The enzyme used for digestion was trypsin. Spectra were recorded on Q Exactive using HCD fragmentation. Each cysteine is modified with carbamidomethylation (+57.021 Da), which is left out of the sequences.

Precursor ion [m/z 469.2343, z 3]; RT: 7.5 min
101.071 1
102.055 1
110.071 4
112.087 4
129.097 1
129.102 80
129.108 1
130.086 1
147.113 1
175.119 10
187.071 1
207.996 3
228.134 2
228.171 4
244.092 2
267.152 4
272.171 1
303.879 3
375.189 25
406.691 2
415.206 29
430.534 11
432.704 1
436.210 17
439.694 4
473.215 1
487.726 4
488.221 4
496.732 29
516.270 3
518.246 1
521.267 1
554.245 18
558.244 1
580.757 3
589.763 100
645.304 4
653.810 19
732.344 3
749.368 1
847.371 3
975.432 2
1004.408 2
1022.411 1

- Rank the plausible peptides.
  VKADQDSEAMRR
ID confidence: 99%

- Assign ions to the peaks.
  589.763 is y10(2+), 496.732 is y8(2+), 375.189 is y6(2+), 653.810 is y11(2+), 554.245 is y9(2+), 436.210 is y11(3+), 175.119 is y1, 487.726 is y8-H2O(2+), 267.152 is y4(2+), 228.171 is b2, 488.221 is y8-NH3(2+), 112.087 is R-NH3 immonium, 516.270 is y4-NH3, 580.757 is y10-H2O(2+), 732.344 is y6-NH3, 847.371 is y7-NH3, 975.432 is y8-NH3, 244.092 is internal-DQ, 749.368 is y6, 187.071 is internal-AD, 102.055 is E immonium, 101.071 is Q immonium, 432.704 is y7(2+)